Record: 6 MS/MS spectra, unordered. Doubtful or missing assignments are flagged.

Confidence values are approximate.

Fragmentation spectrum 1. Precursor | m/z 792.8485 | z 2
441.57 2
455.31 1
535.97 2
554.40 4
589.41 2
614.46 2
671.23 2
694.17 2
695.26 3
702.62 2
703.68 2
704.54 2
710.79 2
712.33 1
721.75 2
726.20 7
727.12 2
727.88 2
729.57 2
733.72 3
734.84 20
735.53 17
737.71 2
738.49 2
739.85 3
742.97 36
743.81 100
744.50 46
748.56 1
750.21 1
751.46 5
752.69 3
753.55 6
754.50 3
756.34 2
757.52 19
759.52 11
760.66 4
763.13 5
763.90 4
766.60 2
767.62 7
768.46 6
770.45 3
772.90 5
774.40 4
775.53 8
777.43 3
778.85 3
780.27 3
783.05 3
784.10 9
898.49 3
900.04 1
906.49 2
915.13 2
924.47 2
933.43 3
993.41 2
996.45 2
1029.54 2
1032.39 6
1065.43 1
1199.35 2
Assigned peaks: 933.43 y8 | 1032.39 y9 +V | 1199.35 y10 +S[+79.9663] | 996.45 b8 | 455.31 b4-H3PO4 | 554.40 b5-H3PO4 | 898.49 b8-H3PO4 | 743.81 p-H3PO4++ | 784.10 p-H2O++
Best match: RTQS[+79.9663]VNDDEEALK
Match confidence: 90%
Alternatives: RT[+79.9663]QSVNDDEEALK, 5%
Elemental formula: C60H102N19O29P
Share of listed intensity explained: 31%
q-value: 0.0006
Stretches of unproven order: R1-Q3, N6-D8, E9-K13

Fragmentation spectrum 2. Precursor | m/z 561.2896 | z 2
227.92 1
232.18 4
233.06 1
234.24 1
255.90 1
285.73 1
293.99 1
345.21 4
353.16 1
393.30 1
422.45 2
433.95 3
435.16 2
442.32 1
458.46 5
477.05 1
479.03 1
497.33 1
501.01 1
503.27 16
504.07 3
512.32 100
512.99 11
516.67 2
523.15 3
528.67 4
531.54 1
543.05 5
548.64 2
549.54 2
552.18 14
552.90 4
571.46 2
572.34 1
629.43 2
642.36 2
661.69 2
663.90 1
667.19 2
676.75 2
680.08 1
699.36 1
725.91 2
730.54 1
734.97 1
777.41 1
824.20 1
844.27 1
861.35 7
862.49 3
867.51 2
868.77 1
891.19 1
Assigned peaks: 232.18 y2 +GR | 345.21 y3 +L | 458.46 y4 +I | 571.46 y5 +L | 523.15 a5 | 512.32 p-H3PO4++ | 552.18 p-H2O++ | 572.34 y5 isotope
Best match: SS[+79.9663]PQALILGR
Match confidence: 55%
Alternatives: S[+79.9663]SPQALILGR, 40%

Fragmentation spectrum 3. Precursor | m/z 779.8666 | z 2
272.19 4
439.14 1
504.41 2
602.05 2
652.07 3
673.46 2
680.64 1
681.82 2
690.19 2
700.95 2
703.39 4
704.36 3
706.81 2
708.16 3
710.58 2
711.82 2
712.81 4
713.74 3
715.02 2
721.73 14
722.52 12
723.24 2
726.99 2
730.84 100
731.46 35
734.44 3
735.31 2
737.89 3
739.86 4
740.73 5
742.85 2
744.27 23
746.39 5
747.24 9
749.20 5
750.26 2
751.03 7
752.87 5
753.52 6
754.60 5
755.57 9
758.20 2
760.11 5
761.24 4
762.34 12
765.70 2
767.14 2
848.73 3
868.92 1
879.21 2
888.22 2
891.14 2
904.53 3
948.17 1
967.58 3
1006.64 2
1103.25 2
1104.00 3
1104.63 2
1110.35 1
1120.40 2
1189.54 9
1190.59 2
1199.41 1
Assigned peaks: 272.19 y2 +PR | 744.27 y6 | 888.22 y8 +SG | 1120.40 b11 | 703.39 y7-H3PO4 | 904.53 y9-H3PO4 | 1104.63 y11-H3PO4 | 1189.54 b12-H3PO4 | 730.84 p-H3PO4++ | 1190.59 b12-H3PO4 isotope
Best match: KLDVTNSGAAYS[+79.9663]PR
Match confidence: 99%
Elemental formula: C63H104N19O25P
Share of listed intensity explained: 41%
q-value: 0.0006
Stretches of unproven order: K1-N6, S7-G8, A9-Y11, P13-R14

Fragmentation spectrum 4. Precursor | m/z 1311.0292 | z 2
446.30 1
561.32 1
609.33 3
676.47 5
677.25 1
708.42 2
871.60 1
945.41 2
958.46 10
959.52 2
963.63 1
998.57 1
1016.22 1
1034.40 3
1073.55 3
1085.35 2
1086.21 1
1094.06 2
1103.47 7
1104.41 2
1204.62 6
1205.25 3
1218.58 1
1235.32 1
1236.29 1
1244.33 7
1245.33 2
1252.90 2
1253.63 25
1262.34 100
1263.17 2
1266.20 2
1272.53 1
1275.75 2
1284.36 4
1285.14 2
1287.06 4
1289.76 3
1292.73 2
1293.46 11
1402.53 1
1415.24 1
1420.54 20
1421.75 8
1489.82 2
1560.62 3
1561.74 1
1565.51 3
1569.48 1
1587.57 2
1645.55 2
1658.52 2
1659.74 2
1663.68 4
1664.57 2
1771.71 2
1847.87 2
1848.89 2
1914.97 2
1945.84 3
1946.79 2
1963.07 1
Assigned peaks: 609.33 y5 | 708.42 y6 +V | 958.46 y8 +SY | 1073.55 y9 +D | 1420.54 y12 +PSY | 1587.57 y13 +S[+79.9663] | 1945.84 y17 | 1253.63 y22++ | 1034.40 b10 | 1663.68 b15 | 1560.62 y14-H3PO4 | 1847.87 y17-H3PO4 | 1204.62 y22-H3PO4++ | 945.41 b9-H2O | 1103.47 b11-H3PO4 | 1565.51 b15-H3PO4 | 1645.55 b15-H2O | 1262.34 p-H3PO4++ | 959.52 y8 isotope | 1104.41 b11-H3PO4 isotope | 1561.74 y14-H3PO4 isotope | 1664.57 b15 isotope | 1848.89 y17-H3PO4 isotope | 1946.79 y17 isotope
Best match: DKSDDDSSLAS[+79.9663]PSYDSYVYSSPR
Match confidence: 95%
Elemental formula: C107H158N27O48P
Share of listed intensity explained: 70%
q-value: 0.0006
Stretches of unproven order: K2-D6, S7-A10, P12-Y14, S16-Y17, Y19-R23

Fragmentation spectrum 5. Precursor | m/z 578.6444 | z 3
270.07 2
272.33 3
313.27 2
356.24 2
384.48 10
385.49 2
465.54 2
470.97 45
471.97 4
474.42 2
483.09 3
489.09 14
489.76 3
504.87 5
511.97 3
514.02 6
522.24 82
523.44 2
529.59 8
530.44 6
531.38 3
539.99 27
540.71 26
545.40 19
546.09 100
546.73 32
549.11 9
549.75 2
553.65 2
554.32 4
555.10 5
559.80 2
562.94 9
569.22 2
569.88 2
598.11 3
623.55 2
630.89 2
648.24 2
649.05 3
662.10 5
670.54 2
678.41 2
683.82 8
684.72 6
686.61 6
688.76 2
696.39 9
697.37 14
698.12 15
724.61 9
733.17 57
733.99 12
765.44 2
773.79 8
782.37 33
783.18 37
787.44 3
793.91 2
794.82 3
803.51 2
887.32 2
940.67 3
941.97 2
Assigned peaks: 489.09 y4 | 470.97 y8++ | 554.32 y9++ +S[+79.9663] | 697.37 y12++ +AKS | 782.37 y14++ +VA | 539.99 b6 | 683.82 y13-H3PO4++ | 783.18 y15-H3PO4++ | 696.39 b8-H3PO4 | 733.17 y13++ or y14-H3PO4++ | 546.09 p-H3PO4+++
Best match: AVVAAKSS[+79.9663]PPEKITQK
Match confidence: 90%
Alternatives: AVVAAKS[+79.9663]SPPEKITQK, 10%
Elemental formula: C73H129N20O26P
Share of listed intensity explained: 50%
Stretches of unproven order: A1-V2, V3-A4, A5-K6, P9-K12, I13-K16

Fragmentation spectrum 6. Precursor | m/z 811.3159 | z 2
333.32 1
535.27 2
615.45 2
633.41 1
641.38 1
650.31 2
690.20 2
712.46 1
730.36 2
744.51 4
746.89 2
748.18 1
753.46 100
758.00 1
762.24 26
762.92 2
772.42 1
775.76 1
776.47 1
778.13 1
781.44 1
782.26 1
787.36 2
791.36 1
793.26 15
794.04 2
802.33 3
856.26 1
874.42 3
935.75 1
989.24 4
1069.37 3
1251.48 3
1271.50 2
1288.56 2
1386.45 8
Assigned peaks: 535.27 y5 | 650.31 y6 +D | 1251.48 y11 | 690.20 y12++ +K | 776.47 y8-H3PO4 | 730.36 b6-H2O | 1069.37 b9-H2O | 1271.50 b11-H2O | 1386.45 b12-H2O | 762.24 p-H3PO4++ | 802.33 p-H2O++
Best match: ELKFDDGS[+79.9663]DSDDAK
Match confidence: 99%
Elemental formula: C63H97N16O32P
Share of listed intensity explained: 27%
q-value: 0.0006
Stretches of unproven order: E1-L2, F4-S8, S10-K14

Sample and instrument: Organism(s): Arabidopsis thaliana. Phosphoproteome analysis of Arabidopsis guard cell protoplasts from wild type and phot1-5 phot2-1 mutant, kept under red light with or without a blue light pulse. The aim is to find which H+-ATPase sites are phosphorylated in response to blue light in a phototropin-dependent way. Guard cell protoplasts, TCA precipitation, urea lysis, reduction/alkylation, Lys-C/trypsin digestion, HAMMOC titania phosphopeptide enrichment, nanoLC C18 (80 min gradient), LTQ-Orbitrap DDA. Protein digestion was performed with trypsin. Instrument used: LTQ Orbitrap. Expect fragment mass errors of up to 0.5 m/z.